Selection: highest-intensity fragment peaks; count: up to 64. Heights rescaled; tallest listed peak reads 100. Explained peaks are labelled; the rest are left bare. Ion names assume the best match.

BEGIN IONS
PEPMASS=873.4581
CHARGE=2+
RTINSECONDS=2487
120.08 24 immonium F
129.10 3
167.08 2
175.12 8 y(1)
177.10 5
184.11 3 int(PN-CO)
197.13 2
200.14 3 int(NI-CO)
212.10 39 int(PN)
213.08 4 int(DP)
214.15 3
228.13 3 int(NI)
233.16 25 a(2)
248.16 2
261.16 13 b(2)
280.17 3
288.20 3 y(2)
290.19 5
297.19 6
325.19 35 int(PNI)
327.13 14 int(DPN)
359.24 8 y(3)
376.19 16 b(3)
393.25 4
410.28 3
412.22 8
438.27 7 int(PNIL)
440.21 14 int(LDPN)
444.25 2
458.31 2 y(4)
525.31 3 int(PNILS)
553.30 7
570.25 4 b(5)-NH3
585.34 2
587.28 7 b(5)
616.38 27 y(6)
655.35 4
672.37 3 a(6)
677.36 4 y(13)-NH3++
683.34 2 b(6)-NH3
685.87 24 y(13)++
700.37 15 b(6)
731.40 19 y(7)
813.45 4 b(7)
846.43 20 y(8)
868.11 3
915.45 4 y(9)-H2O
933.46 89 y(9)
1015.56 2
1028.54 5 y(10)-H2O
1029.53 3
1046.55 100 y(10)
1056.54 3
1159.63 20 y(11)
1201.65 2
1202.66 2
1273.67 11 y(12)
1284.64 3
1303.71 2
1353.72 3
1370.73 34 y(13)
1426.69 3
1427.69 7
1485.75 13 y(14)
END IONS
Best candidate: FLDPNILSDDGTVALR (almost certain, 99%)
Precursor error: +1.2 ppm
Matched intensity: 87%
From protein: Prolyl endopeptidase (PREP, P48147)
Position in protein: 113-128
Protein's organism: Homo sapiens
Observed mass: 1744.902 Da

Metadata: The specimen is from Homo sapiens. Recorded for this sample: run type: fraction series; strain: Hep3B; material: cells; health: hepatocellular carcinoma; method: Q Exactive, data-dependent LC-MS/MS; fraction: fraction 10. The technique used to fragment the peptides was HCD.